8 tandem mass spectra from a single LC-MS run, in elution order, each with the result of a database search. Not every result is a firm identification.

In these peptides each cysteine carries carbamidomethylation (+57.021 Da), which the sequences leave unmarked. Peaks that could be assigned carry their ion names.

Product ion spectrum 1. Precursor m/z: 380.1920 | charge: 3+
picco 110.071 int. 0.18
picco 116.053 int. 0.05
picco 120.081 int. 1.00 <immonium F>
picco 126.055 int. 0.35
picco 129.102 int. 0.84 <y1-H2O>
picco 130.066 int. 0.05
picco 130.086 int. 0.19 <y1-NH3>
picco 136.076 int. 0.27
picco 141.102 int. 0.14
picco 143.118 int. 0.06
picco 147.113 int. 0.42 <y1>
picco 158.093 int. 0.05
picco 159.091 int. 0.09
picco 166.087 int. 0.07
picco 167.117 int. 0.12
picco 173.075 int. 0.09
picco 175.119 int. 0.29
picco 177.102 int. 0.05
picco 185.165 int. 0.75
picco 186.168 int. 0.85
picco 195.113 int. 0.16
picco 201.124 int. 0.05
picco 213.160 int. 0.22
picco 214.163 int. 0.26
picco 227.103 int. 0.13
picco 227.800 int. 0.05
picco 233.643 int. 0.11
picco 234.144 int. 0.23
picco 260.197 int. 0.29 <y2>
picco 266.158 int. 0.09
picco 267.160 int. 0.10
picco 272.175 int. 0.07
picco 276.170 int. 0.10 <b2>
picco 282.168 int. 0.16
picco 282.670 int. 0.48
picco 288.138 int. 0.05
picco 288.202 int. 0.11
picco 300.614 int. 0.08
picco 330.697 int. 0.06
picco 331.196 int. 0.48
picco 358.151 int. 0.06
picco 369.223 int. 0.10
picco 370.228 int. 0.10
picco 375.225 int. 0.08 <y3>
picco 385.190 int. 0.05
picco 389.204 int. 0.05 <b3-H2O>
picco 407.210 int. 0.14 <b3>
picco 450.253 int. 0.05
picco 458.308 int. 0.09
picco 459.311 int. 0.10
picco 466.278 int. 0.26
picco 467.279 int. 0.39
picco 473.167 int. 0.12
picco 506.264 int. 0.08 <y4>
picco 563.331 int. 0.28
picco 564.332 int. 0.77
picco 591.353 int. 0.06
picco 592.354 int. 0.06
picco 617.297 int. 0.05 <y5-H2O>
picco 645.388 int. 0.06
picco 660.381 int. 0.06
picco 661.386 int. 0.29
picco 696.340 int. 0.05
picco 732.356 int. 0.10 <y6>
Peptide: FKMPEMN(deam)IK
ID confidence: 90%
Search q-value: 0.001
Neutral mass: 1137.554 Da

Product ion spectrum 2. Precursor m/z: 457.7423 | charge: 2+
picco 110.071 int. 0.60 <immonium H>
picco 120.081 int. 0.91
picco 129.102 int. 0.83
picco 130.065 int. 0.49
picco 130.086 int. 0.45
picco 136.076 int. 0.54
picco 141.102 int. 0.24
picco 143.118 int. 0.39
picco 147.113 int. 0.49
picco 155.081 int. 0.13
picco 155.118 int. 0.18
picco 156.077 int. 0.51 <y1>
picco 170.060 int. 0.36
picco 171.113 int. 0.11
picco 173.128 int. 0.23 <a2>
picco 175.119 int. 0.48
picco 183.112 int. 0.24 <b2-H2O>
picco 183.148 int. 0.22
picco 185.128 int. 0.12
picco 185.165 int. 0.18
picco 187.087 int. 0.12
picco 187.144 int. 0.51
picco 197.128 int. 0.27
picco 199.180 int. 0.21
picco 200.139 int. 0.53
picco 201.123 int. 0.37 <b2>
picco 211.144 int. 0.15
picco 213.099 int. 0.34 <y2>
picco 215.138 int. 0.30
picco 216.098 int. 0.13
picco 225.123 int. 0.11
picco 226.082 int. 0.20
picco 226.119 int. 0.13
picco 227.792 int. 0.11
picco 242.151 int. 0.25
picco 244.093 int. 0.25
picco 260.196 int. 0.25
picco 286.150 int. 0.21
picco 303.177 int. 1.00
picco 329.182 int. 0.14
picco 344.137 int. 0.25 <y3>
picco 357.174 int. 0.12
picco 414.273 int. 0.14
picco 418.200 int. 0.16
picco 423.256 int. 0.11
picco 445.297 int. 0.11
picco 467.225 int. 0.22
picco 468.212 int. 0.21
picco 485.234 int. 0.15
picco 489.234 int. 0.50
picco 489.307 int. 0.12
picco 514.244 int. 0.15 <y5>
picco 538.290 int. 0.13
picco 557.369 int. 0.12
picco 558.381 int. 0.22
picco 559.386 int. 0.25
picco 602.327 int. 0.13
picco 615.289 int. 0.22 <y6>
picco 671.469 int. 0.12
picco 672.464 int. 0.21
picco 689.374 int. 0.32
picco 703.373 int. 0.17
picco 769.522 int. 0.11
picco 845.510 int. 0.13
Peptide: LSVTGIMGH
ID confidence: 90%
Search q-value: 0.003
Neutral mass: 913.470 Da
Peptide ends: one end was not made by the enzyme

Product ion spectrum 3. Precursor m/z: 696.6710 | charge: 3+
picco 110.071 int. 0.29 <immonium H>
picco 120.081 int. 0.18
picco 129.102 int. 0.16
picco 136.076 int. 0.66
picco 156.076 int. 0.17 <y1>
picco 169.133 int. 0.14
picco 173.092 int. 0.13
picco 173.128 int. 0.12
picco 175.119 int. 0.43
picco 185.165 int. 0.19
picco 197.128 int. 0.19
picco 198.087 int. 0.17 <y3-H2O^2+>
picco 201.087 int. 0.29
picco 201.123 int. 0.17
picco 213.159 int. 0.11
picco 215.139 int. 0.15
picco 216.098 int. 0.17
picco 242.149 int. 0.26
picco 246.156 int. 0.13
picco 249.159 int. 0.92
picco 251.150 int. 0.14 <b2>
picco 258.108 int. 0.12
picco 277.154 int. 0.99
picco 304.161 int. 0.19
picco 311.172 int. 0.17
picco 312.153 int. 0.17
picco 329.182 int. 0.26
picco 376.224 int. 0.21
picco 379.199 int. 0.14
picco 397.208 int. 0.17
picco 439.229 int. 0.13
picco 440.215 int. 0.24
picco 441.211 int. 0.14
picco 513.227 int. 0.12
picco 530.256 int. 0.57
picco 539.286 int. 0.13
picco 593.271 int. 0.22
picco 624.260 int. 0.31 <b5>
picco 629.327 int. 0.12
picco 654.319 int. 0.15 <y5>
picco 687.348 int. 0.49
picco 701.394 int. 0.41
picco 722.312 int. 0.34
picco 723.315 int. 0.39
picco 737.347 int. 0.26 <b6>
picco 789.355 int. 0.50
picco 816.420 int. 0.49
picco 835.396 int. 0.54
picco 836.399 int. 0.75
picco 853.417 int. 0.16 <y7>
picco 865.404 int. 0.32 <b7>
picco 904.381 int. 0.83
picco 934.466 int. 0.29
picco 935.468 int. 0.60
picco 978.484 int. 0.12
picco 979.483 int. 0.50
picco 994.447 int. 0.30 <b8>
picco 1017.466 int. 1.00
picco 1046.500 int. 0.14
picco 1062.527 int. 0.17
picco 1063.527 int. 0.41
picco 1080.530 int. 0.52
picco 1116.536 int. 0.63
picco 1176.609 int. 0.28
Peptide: LHDEEIQELQAQIQEQH
ID confidence: 90%
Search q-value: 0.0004
Neutral mass: 2086.991 Da
Peptide ends: one end was not made by the enzyme

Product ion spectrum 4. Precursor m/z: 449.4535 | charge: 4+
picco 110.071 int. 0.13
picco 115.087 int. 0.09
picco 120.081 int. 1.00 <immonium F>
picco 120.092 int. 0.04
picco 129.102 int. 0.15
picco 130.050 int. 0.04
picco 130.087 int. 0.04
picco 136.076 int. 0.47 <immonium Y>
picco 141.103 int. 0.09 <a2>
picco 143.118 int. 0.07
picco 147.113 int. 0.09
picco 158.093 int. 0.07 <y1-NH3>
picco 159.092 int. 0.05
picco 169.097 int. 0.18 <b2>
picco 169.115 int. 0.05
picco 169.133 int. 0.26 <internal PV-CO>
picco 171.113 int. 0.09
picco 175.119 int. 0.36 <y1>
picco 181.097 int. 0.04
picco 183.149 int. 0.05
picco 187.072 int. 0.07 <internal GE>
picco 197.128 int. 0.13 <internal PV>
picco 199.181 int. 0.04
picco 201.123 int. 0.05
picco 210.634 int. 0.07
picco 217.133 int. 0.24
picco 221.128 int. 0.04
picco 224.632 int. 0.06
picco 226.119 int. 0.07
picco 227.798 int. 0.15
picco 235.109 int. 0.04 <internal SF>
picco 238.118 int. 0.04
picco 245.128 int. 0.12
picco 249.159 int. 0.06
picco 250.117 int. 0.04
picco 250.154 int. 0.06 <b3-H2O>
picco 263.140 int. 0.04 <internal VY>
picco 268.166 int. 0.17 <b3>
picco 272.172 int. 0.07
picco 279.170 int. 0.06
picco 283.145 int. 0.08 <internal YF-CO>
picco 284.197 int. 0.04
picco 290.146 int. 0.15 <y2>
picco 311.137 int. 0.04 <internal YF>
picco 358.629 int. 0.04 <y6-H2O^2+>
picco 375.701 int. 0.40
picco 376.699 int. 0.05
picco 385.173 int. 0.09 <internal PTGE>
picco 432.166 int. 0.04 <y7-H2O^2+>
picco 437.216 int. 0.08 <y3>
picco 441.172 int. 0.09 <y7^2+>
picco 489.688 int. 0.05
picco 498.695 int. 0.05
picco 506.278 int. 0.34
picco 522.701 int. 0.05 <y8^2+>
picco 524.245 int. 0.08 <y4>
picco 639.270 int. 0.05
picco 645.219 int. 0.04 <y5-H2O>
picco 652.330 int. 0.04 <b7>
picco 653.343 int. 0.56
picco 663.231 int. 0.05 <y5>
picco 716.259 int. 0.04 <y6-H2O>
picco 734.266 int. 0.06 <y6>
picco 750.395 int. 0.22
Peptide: APVPTGEVYFADSFDR plus an aluminium ion in place of three protons (+23.958 Da), site not determined
ID confidence: 90%
Neutral mass: 1793.785 Da

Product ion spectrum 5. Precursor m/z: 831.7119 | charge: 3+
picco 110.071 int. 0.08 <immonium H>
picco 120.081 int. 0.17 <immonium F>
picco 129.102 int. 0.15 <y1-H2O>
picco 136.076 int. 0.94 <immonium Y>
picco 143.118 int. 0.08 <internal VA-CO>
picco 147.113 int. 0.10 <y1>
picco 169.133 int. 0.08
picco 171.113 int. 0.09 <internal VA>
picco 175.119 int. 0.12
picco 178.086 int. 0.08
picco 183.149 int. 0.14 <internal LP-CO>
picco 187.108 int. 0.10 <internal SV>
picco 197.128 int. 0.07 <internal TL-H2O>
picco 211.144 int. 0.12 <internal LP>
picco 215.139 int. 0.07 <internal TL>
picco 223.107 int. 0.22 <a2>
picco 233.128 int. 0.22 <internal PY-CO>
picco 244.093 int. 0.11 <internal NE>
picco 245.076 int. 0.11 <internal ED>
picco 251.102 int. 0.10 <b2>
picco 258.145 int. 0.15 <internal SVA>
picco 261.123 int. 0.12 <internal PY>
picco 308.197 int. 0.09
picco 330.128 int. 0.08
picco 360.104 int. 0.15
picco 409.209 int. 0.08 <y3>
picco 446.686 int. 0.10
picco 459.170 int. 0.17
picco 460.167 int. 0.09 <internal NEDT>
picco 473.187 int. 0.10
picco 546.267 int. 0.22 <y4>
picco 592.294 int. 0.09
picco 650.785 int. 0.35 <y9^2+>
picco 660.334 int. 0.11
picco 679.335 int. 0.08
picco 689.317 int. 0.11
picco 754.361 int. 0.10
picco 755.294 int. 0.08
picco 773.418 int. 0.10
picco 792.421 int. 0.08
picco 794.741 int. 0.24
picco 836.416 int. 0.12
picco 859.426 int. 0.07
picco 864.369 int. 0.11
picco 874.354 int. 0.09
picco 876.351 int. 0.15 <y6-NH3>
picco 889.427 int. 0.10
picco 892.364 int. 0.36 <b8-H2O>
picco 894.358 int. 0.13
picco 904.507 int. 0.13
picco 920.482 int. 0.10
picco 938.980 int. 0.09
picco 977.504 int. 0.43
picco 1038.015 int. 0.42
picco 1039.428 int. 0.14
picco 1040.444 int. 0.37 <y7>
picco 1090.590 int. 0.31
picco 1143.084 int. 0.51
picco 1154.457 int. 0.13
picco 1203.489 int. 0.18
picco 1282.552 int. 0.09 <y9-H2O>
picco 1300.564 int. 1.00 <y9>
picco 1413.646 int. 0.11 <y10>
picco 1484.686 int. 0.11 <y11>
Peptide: YSNEDTLSVALPYFW(diox)EHFDK
ID confidence: 40%
Neutral mass: 2492.114 Da

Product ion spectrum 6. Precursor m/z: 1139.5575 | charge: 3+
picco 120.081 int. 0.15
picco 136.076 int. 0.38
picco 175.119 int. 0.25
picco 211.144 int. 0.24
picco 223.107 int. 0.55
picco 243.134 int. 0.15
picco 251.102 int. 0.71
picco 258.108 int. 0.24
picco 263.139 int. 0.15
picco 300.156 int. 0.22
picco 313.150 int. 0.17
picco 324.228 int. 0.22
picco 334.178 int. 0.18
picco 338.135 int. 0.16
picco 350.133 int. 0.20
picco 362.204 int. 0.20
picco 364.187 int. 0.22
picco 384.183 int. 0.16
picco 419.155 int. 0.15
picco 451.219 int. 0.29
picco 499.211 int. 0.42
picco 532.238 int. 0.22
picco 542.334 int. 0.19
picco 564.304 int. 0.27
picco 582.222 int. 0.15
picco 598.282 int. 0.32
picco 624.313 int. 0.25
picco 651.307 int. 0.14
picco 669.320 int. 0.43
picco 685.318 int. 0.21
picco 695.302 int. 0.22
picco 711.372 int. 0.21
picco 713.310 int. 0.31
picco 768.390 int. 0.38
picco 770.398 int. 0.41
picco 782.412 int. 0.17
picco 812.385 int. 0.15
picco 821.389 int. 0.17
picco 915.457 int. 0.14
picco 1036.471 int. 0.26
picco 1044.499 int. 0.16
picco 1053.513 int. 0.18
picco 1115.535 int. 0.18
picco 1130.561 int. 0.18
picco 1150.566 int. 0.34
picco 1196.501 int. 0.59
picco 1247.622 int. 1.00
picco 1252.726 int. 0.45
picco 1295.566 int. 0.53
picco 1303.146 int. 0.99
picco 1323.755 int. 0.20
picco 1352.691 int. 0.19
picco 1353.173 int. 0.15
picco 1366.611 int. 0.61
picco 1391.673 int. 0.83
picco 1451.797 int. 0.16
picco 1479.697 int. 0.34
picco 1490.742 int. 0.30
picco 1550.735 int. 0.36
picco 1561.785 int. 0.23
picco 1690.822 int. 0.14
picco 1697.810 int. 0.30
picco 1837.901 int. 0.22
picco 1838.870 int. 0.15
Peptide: unknown
Neutral mass: 3415.651 Da

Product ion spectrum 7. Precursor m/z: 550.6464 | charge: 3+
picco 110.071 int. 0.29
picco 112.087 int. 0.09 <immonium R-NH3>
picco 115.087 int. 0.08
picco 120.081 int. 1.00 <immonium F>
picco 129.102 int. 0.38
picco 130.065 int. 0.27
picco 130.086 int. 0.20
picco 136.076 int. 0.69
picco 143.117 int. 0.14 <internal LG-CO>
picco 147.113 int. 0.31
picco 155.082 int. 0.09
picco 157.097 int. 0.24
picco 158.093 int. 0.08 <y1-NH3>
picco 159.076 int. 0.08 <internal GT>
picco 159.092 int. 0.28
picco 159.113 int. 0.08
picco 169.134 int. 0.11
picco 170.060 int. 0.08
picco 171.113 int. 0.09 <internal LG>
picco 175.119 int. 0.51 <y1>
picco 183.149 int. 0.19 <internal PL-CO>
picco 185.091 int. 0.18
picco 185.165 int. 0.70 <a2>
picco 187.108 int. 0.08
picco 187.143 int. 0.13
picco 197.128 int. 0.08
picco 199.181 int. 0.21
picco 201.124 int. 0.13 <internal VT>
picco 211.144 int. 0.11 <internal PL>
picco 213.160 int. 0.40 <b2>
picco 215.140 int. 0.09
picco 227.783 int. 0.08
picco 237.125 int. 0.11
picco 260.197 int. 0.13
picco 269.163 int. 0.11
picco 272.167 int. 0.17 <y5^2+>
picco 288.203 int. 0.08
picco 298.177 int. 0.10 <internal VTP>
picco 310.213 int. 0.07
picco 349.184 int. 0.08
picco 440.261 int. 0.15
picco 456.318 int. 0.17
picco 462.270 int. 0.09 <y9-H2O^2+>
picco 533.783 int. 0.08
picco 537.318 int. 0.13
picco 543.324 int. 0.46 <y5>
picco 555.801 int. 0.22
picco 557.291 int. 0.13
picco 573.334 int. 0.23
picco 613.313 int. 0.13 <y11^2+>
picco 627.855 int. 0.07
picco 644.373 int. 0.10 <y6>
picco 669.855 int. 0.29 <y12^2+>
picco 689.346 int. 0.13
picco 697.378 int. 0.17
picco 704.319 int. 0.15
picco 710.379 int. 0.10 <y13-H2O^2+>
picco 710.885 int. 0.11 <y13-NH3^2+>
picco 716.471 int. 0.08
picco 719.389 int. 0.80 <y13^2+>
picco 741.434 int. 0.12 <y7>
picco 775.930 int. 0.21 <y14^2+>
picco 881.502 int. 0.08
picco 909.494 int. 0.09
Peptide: VLVLDFVTPTPLGTR with a sodium ion in place of a proton (+21.982 Da); the site is not settled
ID confidence: 90%
Neutral mass: 1648.917 Da

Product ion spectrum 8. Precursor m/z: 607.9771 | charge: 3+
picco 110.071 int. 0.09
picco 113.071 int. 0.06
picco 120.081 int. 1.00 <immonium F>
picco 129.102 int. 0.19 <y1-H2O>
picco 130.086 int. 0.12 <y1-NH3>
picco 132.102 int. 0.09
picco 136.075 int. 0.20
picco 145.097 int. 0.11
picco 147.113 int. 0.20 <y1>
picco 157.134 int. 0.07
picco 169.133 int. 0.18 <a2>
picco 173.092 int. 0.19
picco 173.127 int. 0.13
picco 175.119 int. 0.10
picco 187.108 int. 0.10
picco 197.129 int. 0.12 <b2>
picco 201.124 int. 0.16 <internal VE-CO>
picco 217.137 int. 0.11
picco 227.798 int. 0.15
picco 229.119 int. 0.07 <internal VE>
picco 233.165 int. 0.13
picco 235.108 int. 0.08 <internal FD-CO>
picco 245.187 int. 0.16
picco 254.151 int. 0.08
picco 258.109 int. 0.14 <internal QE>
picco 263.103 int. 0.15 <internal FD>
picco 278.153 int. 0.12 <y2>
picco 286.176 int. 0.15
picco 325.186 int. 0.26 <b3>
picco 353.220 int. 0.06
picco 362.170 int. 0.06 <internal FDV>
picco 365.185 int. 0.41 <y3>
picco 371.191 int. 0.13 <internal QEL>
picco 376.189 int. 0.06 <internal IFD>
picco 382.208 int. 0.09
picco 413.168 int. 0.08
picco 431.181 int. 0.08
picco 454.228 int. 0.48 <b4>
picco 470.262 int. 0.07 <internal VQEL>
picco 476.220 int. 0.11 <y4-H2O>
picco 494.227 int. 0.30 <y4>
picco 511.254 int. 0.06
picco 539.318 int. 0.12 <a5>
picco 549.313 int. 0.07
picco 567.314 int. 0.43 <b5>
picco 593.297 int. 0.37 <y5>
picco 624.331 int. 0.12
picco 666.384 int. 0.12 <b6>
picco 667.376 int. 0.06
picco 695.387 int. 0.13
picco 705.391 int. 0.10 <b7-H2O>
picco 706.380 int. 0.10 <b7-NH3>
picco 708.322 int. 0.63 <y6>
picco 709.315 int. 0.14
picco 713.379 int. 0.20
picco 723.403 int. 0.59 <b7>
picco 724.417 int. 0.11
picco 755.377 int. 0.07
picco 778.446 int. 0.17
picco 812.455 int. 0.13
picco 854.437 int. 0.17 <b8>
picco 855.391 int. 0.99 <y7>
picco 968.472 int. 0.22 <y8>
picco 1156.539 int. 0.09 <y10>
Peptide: PVQELVGMIFDVESMK
ID confidence: 99%
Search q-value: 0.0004
Neutral mass: 1820.909 Da

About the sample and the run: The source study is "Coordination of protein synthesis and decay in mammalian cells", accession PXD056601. Source organism: Mus musculus. Digestion protease: trypsin. The measurements used Orbitrap Exploris 480 as the mass spectrometer and HCD for fragmentation.